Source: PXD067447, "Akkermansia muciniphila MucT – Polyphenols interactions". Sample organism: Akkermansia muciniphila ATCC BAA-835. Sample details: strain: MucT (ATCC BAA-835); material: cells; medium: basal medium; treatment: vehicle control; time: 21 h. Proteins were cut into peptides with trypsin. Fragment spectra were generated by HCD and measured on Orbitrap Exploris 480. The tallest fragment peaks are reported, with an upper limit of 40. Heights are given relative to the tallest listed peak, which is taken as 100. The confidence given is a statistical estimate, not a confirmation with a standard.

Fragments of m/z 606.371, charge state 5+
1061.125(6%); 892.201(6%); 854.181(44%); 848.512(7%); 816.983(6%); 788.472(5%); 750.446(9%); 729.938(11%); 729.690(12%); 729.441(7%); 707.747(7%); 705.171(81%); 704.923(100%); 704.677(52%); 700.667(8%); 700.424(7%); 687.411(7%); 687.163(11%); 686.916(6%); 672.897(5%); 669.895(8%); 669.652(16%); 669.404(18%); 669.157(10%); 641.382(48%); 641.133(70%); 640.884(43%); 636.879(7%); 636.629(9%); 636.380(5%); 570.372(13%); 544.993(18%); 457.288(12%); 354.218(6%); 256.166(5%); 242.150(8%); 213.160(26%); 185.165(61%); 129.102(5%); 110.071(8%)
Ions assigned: 457.288 [y4] | 570.372 [y5 +L] | 354.218 [y6^2 +H] | 816.983 [y15^2] | 544.993 [y15^3] | 1061.125 [y19^2] | 707.747 [y19^3] | 750.446 [y20^3 +K] | 854.181 [y23^3 +PTI] | 213.160 [b2 +IV] | 129.102 [y1-H2O] | 185.165 [a2] | 242.150 [int VAA] | 256.166 [int AAL] | 110.071 [immonium H]
Hits:
1. IVAALPTIKFLLDQGARLVLTSHLGRPK, probability 0.90
PTMs: none
Theoretical neutral mass: 3026.8121 Da
Cleavages seen: 8 of 27
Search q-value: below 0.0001
Source protein: Phosphoglycerate kinase (pgk, B2UKW8)
Protein's organism: Akkermansia muciniphila
Precursor neutral mass: 3026.819 Da
Order not fixed by the main ion series: I1-V2, A3-L5, P6-I8, F10-D13, Q14-S22, G25-K28